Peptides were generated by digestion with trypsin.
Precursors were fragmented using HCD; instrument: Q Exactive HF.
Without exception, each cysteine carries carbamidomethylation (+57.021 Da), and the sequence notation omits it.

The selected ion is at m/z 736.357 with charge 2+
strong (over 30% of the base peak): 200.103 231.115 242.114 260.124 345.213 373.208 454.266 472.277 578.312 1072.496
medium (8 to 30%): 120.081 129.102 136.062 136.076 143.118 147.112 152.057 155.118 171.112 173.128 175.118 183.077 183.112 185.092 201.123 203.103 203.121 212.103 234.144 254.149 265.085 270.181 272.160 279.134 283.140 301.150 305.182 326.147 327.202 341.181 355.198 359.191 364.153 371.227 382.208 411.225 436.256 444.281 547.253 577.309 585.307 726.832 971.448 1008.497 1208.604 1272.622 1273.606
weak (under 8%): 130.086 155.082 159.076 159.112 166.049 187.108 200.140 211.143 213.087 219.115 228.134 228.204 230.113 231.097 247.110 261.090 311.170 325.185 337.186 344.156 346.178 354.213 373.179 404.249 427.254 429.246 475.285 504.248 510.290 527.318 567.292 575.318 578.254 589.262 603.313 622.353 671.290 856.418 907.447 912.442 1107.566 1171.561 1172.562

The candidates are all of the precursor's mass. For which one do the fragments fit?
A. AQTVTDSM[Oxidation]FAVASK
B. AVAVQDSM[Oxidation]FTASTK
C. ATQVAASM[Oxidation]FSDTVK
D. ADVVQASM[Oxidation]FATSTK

Choose A, AQTVTDSM[Oxidation]FAVASK. Tally of matched b and y ions: 13 for A, 2 for B, 4 for C and 1 for D.

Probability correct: 99%
Labelled peaks:
* 147.112 = y_1
* 234.144 = y_2
* 305.182 = y_3
* 404.249 = y_4
* 475.285 = y_5
* 622.353 = y_6
* 856.418 = y_8
* 971.448 = y_9
* 1072.496 = y_10
* 1171.561 = y_11
* 1272.622 = y_12
* 200.103 = b_2
* 301.150 = b_3
* 129.102 = y_1-18
* 130.086 = y_1-17
* 907.447 = y_9-64
* 1008.497 = y_10-64
* 1107.566 = y_11-64
* 183.077 = b_2-17
* 283.140 = b_3-18
* 382.208 = b_4-18
* 120.081 = imm(F)
* 1172.562 = y_11+i